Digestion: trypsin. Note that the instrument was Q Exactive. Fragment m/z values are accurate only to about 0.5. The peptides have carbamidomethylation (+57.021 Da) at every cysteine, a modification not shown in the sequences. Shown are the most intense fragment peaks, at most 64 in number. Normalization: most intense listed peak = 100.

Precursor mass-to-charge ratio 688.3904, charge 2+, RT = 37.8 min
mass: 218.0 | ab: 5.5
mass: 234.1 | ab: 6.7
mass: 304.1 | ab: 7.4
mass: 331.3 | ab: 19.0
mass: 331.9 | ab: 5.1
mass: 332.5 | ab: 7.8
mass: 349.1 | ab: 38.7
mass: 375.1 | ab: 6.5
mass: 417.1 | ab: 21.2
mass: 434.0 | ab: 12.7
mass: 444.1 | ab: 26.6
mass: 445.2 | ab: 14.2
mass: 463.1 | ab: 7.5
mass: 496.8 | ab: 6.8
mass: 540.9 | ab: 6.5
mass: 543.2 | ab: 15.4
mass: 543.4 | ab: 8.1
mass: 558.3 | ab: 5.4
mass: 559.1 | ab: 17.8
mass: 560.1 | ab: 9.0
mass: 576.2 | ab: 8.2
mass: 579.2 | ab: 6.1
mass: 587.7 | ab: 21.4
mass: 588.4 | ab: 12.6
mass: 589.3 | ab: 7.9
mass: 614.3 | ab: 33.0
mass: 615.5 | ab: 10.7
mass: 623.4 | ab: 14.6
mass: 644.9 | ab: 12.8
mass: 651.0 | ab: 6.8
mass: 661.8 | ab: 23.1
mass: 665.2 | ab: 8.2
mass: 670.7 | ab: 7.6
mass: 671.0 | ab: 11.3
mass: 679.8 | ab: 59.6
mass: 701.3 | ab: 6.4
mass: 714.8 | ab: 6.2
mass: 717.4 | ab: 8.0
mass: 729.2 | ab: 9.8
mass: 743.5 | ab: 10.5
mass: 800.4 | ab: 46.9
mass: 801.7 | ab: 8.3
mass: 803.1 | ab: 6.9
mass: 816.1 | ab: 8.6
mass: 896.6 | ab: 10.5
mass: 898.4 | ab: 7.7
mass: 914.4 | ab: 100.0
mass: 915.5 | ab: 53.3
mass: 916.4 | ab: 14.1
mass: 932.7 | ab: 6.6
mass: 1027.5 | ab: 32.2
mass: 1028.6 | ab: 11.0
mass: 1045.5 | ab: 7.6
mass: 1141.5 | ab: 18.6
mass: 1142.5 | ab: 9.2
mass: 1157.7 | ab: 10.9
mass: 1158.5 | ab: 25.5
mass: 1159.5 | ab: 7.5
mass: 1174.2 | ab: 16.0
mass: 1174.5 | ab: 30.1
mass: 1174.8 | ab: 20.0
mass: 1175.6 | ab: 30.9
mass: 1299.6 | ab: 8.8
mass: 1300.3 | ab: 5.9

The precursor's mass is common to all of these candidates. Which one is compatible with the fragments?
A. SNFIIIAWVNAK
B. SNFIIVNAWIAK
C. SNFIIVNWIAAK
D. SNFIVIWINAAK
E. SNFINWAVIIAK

E, SNFINWAVIIAK. The b and y ions that match come to 10 for A, 12 for B, 10 for C, 8 for D and 16 for E.

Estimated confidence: very high
Interpreted peaks:
m/z 218.0: y_2
m/z 331.3: y_3
m/z 331.9: b_3-NH3
m/z 349.1: b_3
m/z 434.0: a_4
m/z 444.1: y_4 or b_4-H2O
m/z 543.2: y_5
m/z 558.3: b_5-H2O
m/z 559.1: b_5-NH3
m/z 576.2: b_5
m/z 587.7: y_10++
m/z 614.3: y_6
m/z 644.9: y_11++
m/z 800.4: y_7
m/z 914.4: y_8
m/z 915.5: y_8 iso1
m/z 1027.5: y_9
m/z 1028.6: y_9 iso1
m/z 1045.5: b_9
m/z 1141.5: b_10-NH3
m/z 1142.5: b_10-NH3 iso1
m/z 1158.5: b_10
m/z 1159.5: b_10 iso1
m/z 1174.5: y_10